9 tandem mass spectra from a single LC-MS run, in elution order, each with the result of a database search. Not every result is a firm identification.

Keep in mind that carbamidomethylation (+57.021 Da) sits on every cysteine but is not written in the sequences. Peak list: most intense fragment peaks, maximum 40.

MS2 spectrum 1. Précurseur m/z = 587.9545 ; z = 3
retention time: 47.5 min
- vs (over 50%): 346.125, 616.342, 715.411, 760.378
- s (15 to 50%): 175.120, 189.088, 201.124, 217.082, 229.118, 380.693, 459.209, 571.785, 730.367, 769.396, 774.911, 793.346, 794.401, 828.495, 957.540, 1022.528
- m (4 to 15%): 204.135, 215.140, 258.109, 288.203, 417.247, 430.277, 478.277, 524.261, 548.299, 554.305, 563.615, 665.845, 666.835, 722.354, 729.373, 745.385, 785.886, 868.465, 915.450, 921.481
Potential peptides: unidentified

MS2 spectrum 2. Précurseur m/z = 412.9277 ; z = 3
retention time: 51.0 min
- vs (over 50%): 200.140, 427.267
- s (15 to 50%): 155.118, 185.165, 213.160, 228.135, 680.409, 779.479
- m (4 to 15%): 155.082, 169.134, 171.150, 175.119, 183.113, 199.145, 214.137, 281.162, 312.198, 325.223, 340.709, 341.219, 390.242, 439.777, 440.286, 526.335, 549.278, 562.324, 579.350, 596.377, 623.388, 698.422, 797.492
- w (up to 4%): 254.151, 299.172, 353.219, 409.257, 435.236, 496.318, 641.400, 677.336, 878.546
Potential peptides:
  NILVVGPVP[+15.9949]GKK - toss-up, 40%
Peak labels: 641.400 [y6], 698.422 [y7], 797.492 [y8], 228.135 [b2], 341.219 [b3], 440.286 [b4], 596.377 [b6], 427.267 [y4-18], 579.350 [b6-17], 200.140 [a2], 254.151 [int. VGP], 299.172 [int. P[+15.9949]GK], 353.219 [int. VVGP]

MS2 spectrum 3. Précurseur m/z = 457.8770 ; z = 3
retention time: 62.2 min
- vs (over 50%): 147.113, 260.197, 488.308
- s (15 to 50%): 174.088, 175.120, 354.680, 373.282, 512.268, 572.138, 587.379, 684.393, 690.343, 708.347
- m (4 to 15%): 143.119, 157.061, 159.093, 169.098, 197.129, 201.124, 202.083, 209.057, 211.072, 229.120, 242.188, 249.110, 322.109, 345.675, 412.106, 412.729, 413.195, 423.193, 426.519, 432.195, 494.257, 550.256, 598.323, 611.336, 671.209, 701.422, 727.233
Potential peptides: no reliable match

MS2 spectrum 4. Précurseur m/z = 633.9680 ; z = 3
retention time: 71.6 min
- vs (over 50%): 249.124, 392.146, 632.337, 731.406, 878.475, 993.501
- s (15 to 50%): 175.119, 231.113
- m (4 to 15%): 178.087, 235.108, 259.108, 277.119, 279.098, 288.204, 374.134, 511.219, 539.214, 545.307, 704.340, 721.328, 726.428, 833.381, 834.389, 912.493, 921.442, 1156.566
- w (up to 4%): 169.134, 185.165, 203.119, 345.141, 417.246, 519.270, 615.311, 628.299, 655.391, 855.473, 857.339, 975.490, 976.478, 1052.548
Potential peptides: unassigned

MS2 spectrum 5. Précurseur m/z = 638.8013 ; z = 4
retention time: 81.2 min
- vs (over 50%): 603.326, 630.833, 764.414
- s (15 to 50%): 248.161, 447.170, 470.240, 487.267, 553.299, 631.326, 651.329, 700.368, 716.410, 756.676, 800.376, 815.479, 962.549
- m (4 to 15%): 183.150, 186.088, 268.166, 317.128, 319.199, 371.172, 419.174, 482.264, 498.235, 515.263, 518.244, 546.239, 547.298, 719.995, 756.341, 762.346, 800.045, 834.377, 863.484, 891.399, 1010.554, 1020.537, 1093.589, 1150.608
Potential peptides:
  GPLQNLSDHLANPGTNNAFAYATK with a calcium ion in place of two protons (+37.947 Da) (unlocalised) - toss-up, 40%
Peak labels: 248.161 [y2], 319.199 [y3], 482.264 [y4], 553.299 [y5], 700.368 [y6], 762.346 [y21(3+)], 800.045 [y22(3+)], 268.166 [b3], 834.377 [b16(2+)], 891.399 [b17(2+)], 800.376 [y22(3+) 13C]

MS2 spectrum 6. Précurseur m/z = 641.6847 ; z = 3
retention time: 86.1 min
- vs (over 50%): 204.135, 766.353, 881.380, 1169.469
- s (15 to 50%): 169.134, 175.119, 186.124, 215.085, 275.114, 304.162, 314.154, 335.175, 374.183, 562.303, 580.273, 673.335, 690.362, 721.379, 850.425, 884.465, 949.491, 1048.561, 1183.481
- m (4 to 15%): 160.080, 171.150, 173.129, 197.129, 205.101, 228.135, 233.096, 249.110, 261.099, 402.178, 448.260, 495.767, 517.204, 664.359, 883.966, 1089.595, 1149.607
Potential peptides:
  VGLNSIE[-18.0106]DPVVKQNLMGK - long shot, 20%
  VGLNSIED[-18.0106]PVVKQNLMGK - long shot, 10%
  VGLNS[-18.0106]IEDPVVKQNLMGK - long shot, 5%
The peaks do not settle the modification site.
Peak labels, assuming the first: 204.135 [y2], 335.175 [y3], 448.260 [y4], 562.303 [y5], 690.362 [y6], 186.124 [y2-18], 673.335 [y6-17]

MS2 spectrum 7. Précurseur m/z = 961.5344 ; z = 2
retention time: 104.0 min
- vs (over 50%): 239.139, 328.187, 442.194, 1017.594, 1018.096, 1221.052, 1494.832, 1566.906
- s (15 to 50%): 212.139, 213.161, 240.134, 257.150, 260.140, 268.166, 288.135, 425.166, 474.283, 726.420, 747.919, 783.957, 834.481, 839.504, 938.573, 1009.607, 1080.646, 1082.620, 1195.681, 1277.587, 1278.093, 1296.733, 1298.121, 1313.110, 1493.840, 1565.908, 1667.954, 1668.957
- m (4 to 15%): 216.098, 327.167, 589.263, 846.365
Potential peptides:
  VITNPTTN[+0.9840]AAVIFGYLVK - near certain, 99%
Peak labels: 726.420 [y6], 839.504 [y7], 938.573 [y8], 1009.607 [y9], 1080.646 [y10], 1195.681 [y11], 1296.733 [y12], 1494.832 [y14], 747.919 [y14(2+)], 213.161 [b2]

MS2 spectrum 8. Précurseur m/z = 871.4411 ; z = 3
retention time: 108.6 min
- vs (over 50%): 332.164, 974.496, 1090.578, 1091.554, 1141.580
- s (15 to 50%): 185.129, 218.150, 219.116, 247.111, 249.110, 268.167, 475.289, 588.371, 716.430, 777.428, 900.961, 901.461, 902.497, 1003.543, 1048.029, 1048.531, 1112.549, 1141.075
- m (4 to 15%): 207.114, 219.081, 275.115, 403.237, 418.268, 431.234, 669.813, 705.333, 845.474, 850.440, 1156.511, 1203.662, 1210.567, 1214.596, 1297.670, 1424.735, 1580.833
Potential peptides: no peptide assigned

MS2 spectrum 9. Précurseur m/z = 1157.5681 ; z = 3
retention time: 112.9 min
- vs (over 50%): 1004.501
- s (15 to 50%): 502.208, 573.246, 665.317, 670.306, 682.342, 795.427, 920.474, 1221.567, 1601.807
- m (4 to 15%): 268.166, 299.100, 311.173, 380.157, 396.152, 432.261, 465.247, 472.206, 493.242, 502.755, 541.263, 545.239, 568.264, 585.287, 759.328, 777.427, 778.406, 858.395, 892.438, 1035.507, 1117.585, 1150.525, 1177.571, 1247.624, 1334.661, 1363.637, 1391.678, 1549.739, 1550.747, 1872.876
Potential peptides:
  LLEDNPIPSINEEPVNFDTSEIPW[+31.9898]WAWVK - long shot, 20%
  LLEDNPIPSINEEPVNFDTSEIPWW[+31.9898]AWVK - long shot, 20%
The peaks do not settle the modification site.
Peak labels, assuming the first: 432.261 [y3], 1004.501 [y7], 502.755 [y7(2+)], 1117.585 [y8], 1549.739 [y12], 585.287 [b5], 682.342 [b6], 795.427 [b7], 568.264 [b5-17], 665.317 [b6-17], 778.406 [b7-17], 311.173 [int. PVN], 472.206 [int. LEDN], 502.208 [int. PW[+31.9898]W], 541.263 [int. PSINE], 573.246 [int. PW[+31.9898]WA], 670.306 [int. PSINEE], 759.328 [int. PW[+31.9898]WAW], 858.395 [int. PW[+31.9898]WAWV], 1550.747 [y12 13C]

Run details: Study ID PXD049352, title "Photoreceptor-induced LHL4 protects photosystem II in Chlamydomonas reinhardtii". The sample comes from Chlamydomonas reinhardtii. The study examines how the LHC-like protein LHL4, induced by UV-B and blue light photoreceptor signalling in Chlamydomonas reinhardtii, protects photosystem II under light stress. Crosslinking mass spectrometry was applied to LHL4-containing blue native gel bands from thylakoids to map its interaction with monomeric photosystem II core complexes. Mildly lysed cells crosslinked with DMTMM, thylakoids purified and separated by BN-PAGE; LHL4 bands excised, re-crosslinked, in-gel digested; 180 min LC gradient, Orbitrap Exploris 480, stepped HCD, charge 3-8. Protease: trypsin. Which instrument? Orbitrap Exploris 480.